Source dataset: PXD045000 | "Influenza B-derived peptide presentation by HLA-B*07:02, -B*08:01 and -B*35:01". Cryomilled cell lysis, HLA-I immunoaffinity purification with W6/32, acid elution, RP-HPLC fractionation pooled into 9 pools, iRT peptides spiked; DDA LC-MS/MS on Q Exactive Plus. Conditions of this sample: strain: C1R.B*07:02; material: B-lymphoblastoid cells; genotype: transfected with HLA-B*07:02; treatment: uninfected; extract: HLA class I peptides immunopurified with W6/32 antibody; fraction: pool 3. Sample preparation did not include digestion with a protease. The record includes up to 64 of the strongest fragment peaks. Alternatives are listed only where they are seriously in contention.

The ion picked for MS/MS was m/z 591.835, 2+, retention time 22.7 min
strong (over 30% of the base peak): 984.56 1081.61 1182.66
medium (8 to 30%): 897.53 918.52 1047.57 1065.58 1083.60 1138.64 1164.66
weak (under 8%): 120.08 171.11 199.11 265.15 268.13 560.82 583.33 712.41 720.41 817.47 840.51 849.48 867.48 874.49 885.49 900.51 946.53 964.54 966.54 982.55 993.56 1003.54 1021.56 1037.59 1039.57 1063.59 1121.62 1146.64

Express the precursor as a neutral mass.
The m/z less the proton mass (1.00728), all multiplied by 2, is 1181.655 Da.

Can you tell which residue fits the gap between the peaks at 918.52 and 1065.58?
The separation is 147.06, consistent with phenylalanine (F) at residue mass 147.07.

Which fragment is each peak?
171.11 -> a2, 199.11 -> b2, 265.15 -> y2, 268.13 -> b3-H2O, 712.41 -> y5, 840.51 -> y6, 897.53 -> y7, 900.51 -> b8-H2O, 918.52 -> b8, 966.54 -> y8-H2O, 984.56 -> y8, 1037.59 -> a9, 1047.57 -> b9-H2O, 1065.58 -> b9, 1081.61 -> y9, 1182.66 -> precursor

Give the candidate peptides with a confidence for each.
TPSGKRYKFV
Certainty: 99%
Competing matches: -

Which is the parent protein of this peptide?
Lymphocyte-specific protein 1 (LSP1, P33241), residues 312 to 321.

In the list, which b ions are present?
b2, b8 and b9.

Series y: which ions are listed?
y2, y5, y6, y7, y8 and y9.

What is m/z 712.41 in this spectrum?
The peak at m/z 712.41 is y5: the last 5 residues (RYKFV), charge 1+.